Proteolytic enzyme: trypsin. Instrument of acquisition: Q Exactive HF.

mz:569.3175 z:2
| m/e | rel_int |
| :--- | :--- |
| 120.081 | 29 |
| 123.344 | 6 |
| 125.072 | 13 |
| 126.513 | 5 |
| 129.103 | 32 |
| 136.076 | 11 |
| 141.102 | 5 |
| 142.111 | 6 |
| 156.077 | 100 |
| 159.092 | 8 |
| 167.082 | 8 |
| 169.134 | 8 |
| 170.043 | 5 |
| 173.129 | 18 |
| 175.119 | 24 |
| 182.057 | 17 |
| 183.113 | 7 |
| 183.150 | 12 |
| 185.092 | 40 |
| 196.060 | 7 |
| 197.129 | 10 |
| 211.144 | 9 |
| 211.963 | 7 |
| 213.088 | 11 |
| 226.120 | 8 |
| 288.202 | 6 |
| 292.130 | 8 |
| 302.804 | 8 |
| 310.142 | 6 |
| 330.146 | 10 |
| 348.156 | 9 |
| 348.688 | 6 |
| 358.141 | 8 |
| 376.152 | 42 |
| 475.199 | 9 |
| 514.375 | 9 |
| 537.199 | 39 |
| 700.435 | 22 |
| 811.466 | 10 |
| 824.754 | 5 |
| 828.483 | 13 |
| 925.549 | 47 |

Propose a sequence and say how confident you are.
DPPQGEILIR
Match probability: 99%

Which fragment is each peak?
[(175.119, "y1 +R"), (288.202, "y2 +I"), (514.375, "y4 +IL"), (700.435, "y6 +GE"), (828.483, "y7 +Q"), (925.549, "y8 +P"), (213.088, "b2 +DP"), (310.142, "b3 +P"), (811.466, "y7-NH3"), (292.130, "b3-H2O"), (185.092, "a2")]

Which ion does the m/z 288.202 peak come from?
The ion y2 accounts for m/z 288.202: the last 2 residues (IR), charge 1+.

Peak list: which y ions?
y1, y2, y4, y6, y7 and y8.

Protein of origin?
Nucleoside phosphorylase domain-containing protein (CNMCM8927_007753, A0AAN5YMQ4, Aspergillus lentulus), residues 1294 to 1303 (shared; other genes: 6).

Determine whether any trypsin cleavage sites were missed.
No site was missed.